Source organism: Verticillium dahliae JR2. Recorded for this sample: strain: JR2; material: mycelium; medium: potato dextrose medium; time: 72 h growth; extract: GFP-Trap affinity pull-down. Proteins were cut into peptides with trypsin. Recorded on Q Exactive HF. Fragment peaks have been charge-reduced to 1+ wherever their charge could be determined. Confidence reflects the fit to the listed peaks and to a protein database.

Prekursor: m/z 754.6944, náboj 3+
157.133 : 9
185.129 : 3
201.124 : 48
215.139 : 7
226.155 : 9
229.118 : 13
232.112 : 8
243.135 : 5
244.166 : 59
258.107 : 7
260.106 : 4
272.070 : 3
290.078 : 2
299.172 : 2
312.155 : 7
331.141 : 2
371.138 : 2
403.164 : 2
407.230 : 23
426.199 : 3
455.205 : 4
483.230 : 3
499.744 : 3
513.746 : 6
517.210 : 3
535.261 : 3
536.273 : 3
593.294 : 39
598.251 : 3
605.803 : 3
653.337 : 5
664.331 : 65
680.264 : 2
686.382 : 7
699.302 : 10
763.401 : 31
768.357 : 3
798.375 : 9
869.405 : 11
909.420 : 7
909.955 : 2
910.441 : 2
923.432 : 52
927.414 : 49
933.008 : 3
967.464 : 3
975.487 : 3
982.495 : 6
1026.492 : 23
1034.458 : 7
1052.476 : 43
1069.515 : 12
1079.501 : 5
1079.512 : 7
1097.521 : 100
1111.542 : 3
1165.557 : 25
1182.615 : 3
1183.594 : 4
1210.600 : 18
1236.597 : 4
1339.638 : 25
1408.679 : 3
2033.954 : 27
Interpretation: DLTDGRGPDVALEC(cam)VAGEYPK 0.99
Modified residues: carbamidomethylation on C14; Error: -0.9 ppm; Share of listed intensity explained: 86%; Bonds covered: 12 of 20; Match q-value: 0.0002; Protein's organism: Verticillium dahliae; Measured neutral mass: 2261.061 Da
Ions assigned: b11 (1097.521), y6 (664.331), y2 (244.166), y8 (923.432), b9 (927.414), a2 (201.124), y9 (1052.476), y5 (593.294), y7 (763.401), y19 (2033.954), y10 (1165.557), b13 (1339.638), y3 (407.230), b10 (1026.492), b12 (1210.600), b2 (229.118), y2-18 (226.155), internal-AL-28 (157.133), internal-C(cam)V-28 (232.112), b3-18 (312.155), b11-18 (1079.512), internal-LT (215.139), y9-18 (1034.458), b9-18 (909.420), internal-AGE (258.107), b10^2 (513.746), internal-LE (243.135), b9-18^2 (455.205), y11 (1236.597), internal-C(cam)V (260.106), a12 (1182.615), internal-AL (185.129), y4 (536.273), b12^2 (605.803), internal-EC(cam)-18 (272.070), internal-EC(cam) (290.078), internal-LEC(cam) (403.164)